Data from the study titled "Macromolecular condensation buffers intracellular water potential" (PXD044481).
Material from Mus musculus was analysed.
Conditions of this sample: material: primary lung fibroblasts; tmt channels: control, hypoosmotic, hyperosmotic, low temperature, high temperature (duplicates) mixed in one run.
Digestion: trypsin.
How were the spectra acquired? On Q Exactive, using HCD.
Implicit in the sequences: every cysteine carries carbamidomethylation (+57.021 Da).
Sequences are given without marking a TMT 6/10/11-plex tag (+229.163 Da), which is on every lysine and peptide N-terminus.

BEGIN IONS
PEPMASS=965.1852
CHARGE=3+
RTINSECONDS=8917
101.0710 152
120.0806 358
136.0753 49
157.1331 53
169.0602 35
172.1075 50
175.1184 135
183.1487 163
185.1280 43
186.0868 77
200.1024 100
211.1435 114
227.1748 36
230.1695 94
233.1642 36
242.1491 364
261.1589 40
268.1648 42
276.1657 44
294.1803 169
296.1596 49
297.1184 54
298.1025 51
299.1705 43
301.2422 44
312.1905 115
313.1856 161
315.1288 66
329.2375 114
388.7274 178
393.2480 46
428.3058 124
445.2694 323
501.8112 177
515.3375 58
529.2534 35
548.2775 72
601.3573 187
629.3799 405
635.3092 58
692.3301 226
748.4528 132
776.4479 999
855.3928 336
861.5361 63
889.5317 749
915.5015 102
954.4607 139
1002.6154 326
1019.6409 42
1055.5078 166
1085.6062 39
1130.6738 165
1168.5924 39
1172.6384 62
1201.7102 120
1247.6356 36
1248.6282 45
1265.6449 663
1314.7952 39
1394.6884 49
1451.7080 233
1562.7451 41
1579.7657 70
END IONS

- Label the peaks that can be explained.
  y(1) +R at 175.12 | y(2) +T at 276.17 | y(5) +GSQ at 548.28 | y(6) +S at 635.31 | y(7) +G at 692.33 | y(8) +Y at 855.39 | y(9) +V at 954.46 | y(10) +T at 1055.51 | y(11) +L at 1168.59 | y(12) +P at 1265.64 | y(13) +E at 1394.69 | y(14) +G at 1451.71 | y(15) +Q at 1579.77 | b(1) +V at 329.24 | b(2) +V at 428.31 | b(3) +S at 515.34 | b(4) +N at 629.38 | b(5) +F at 776.45 | b(6) +I at 889.53 | b(7) +L at 1002.62 | b(8) +Q at 1130.67 | b(9) +A at 1201.71 | b(10) +L at 1314.80 | y(12)-H2O at 1247.64 | y(12)-NH3 at 1248.63 | y(15)-NH3 at 1562.75 | a(1) at 301.24 | a(5) at 748.45 | a(6) at 861.54 | int(AL-CO) at 157.13 | int(QA-CO) at 172.11 | int(PL-CO) at 183.15 | int(AL) at 185.13 | int(QG) at 186.09 | int(QA) at 200.10 | int(PL) at 211.14 | int(IL) at 227.17 | int(FI-CO) at 233.16 | int(LQ) at 242.15 | int(FI) at 261.16 | int(PLT-H2O) at 294.18 | int(QGE-H2O) at 297.12 | int(LQG) at 299.17 | int(PLT) at 312.19 | int(LQA) at 313.19 | int(QGE) at 315.13 | Imm-Q at 101.07 | Imm-F at 120.08 | Imm-Y at 136.08 | whole tag at 230.17

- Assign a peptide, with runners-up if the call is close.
  VVSNFILQALQGEPLTVYGSGSQTR
Est. probability: 0.90
Also possible: none close

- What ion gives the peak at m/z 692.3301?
  m/z 692.3301, ion y(7), the last 7 residues (GSGSQTR), charge 1+.